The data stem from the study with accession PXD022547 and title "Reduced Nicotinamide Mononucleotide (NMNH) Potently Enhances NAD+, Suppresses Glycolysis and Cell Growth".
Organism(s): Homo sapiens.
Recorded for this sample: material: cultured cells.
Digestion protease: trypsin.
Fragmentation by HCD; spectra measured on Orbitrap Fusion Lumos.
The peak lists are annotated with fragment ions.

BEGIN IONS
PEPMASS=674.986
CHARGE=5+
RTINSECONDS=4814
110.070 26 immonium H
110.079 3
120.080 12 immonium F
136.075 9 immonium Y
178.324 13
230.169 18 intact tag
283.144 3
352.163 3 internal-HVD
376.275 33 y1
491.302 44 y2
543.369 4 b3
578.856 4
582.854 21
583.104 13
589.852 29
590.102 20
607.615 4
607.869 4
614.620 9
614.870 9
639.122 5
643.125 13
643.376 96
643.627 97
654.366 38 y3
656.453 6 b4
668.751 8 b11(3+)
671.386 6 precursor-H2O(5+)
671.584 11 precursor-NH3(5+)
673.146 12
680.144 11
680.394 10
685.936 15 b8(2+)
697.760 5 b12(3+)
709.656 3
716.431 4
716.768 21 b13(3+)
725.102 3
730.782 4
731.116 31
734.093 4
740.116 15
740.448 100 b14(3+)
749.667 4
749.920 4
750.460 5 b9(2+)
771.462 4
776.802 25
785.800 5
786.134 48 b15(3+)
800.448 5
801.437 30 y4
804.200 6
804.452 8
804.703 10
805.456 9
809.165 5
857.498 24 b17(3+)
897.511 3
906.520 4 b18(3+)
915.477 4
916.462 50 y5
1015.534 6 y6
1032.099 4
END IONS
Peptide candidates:
1. (tmt)-LLSLLEK(tmt)DEFK(tmt)SGAHVDFYDK(tmt): 99%
PTMs: a TMT 6/10/11-plex tag on the N-terminus, a TMT 6/10/11-plex tag on K7, a TMT 6/10/11-plex tag on K11 and a TMT 6/10/11-plex tag on K21
Calculated mass: 3369.8996 Da
Cleavages seen: 14 of 20
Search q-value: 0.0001
Source protein: Sepiapterin reductase (SPR, P35270)
Residues: 241-261
Taxon: Homo sapiens
Neutral mass: 3369.894 Da
Stretches of unproven order: L1-S3, L5-D8, F10-K11